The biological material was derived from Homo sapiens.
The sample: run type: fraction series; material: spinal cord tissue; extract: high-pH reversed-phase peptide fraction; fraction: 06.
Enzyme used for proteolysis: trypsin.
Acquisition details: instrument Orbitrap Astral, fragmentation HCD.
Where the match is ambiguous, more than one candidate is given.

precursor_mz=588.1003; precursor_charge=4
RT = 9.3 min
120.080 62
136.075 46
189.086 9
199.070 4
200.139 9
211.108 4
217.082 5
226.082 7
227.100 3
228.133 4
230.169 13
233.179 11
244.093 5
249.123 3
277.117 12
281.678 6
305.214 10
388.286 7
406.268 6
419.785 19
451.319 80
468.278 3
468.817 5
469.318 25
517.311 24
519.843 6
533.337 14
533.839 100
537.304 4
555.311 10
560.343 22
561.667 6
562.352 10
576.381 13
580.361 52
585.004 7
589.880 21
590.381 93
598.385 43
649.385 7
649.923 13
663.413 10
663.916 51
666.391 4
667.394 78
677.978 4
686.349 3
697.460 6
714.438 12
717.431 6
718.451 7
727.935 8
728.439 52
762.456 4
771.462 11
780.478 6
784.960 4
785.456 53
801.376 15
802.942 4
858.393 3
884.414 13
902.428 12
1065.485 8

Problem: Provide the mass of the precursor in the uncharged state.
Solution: M = (m/z − 1.00728) × 4 = 2348.372 Da.

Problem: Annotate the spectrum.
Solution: 533.839 (b4++) | 590.381 (b5++) | 451.319 (y1) | 667.394 (y3) | 120.080 (imm F) | 785.456 (b8++) | 580.361 (y2) | 728.439 (b7++) | 663.916 (b6++) | 469.318 (b3++) | 419.785 (b2++) | 277.117 (int(FE)) | 562.352 (y2-H2O) | 305.214 (intact tag) | 200.139 (int(NL-CO)) | 189.086 (int(SE-CO)) | 226.082 (int(EN-H2O)) | 649.385 (y3-H2O) | 780.478 (y4) | 281.678 (y2-H2O++) | 244.093 (int(EN)) | 217.082 (int(SE)) | 228.133 (int(NL)) | 199.070 (int(SE-H2O)) | 249.123 (int(FE-CO))

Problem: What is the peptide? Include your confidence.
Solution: (+304.21)-TK(+304.21)VELFENLSEK(+304.21) (prob. 99%)